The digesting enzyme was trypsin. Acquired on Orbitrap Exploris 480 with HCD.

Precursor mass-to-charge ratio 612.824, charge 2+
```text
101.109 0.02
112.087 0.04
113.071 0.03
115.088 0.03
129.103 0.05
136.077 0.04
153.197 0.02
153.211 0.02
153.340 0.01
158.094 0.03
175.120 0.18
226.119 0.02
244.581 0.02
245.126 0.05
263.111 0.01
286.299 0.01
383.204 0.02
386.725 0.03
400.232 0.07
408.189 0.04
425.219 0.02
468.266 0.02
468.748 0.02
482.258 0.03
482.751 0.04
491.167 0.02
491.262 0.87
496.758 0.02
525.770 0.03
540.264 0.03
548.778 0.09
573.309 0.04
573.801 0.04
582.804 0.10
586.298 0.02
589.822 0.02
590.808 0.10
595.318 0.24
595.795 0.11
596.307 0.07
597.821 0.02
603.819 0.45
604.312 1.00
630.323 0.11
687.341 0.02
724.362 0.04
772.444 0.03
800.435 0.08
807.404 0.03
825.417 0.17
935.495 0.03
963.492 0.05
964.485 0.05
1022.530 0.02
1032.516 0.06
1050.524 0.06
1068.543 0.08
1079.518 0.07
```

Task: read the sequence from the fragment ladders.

Precursor record: m/z 612.824 | charge 2+ | neutral mass 1223.633 Da.

In the y series, reading runs from the C-terminus and begins at water plus a proton (19.018):
y1 175.120: +156.102 = R
y3 425.219: +250.099 = tentatively S + Y, order unknown
y5 595.318: +170.099 = tentatively A + V, or G + L/I, order unknown
y6 724.362: +129.044 = E
y7 825.417: +101.055 = T
MH+ exceeds the last y ion by 399.22, corresponding to an unresolved gap

b ions, from the N-terminus, starting at a proton (1.007):
b? 400.232: +399.225 = an unresolved gap
b? 630.323: +230.091 = tentatively E + T, or M + V, order unknown
b? 687.341: +57.018 = G
b? 800.435: +113.094 = L/I
b? 963.492: +163.057 = Y
b? 1050.524: +87.032 = S
MH+ less water exceeds the last b ion by 156.11, corresponding to R

Result: <gap 399.225>TEGLYSR, incomplete where a mass is shown. Each L may be isoleucine.

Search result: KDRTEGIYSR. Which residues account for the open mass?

399.225: KDR, 399.223 by calculation
Its calculated mass is 1223.626 Da, and the precursor gives 1223.633.

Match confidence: very strong
Assigned peaks:
| m/z | ion |
|---|---|
| 101.109 | a1+ |
| 112.087 | immonium R-NH3 |
| 136.077 | immonium Y |
| 158.094 | y1-NH3+ |
| 175.120 | y1+ |
| 226.119 | b2-H2O+ |
| 245.126 | y2-NH3+ |
| 383.204 | b3-NH3+ |
| 400.232 | b3+ |
| 408.189 | y3-NH3+ |
| 425.219 | y3+ |
| 482.258 | y8-H2O++ |
| 482.751 | y8-NH3++ |
| 491.262 | y8++ |
| 525.770 | b9++ |
| 540.264 | y9-NH3++ |
| 548.778 | y9++ |
| 595.318 | y5+ |
| 603.819 | precursor-H2O++ |
| 604.312 | precursor-NH3++ |
| 630.323 | b5+ |
| 687.341 | b6+ |
| 724.362 | y6+ |
| 800.435 | b7+ |
| 807.404 | y7-H2O+ |
| 825.417 | y7+ |
| 935.495 | a8+ |
| 963.492 | b8+ |
| 964.485 | y8-NH3+ |
| 1022.530 | a9+ |
| 1032.516 | b9-H2O+ |
| 1050.524 | b9+ |
| 1079.518 | y9-NH3+ |